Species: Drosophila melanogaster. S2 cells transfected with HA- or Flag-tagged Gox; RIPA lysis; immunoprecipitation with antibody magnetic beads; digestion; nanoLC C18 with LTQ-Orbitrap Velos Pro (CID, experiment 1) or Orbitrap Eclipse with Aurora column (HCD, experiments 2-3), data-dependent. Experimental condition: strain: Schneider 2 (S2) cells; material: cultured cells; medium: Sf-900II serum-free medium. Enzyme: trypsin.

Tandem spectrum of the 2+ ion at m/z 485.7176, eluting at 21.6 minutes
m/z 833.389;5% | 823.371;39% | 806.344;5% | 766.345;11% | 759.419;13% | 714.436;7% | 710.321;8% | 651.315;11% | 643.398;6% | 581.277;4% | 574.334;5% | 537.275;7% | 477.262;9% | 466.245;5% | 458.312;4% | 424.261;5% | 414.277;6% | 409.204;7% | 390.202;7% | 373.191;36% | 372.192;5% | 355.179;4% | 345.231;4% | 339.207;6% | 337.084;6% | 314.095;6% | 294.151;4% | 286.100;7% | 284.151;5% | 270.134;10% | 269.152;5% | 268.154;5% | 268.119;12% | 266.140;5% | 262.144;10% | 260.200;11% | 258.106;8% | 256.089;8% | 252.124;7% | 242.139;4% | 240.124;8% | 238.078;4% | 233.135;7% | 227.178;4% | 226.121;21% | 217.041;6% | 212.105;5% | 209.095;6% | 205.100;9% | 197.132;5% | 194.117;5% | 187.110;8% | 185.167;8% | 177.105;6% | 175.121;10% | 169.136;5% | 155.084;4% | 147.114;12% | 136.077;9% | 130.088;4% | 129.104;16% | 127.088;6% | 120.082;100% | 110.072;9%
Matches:
1. FGDNFQDK	almost certain, 99%
Theoretical neutral mass: 969.4192 Da
Precursor error: +1.5 ppm
Intensity explained: 40%
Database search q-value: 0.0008
Protein: LD23647p (Dmel\CG5787, Q9VK59)
Position in protein: 122-129
Measured neutral mass: 969.421 Da
Order not shown by the fragments: none
Ions assigned: 120.082 -> immonium F, 129.104 -> y1-H2O, 130.088 -> y1-NH3, 147.114 -> y1, 177.105 -> a2, 205.100 -> b2, 262.144 -> y2, 372.192 -> y3-H2O, 390.202 -> y3, 537.275 -> y4, 651.315 -> y5, 766.345 -> y6, 806.344 -> y7-NH3, 823.371 -> y7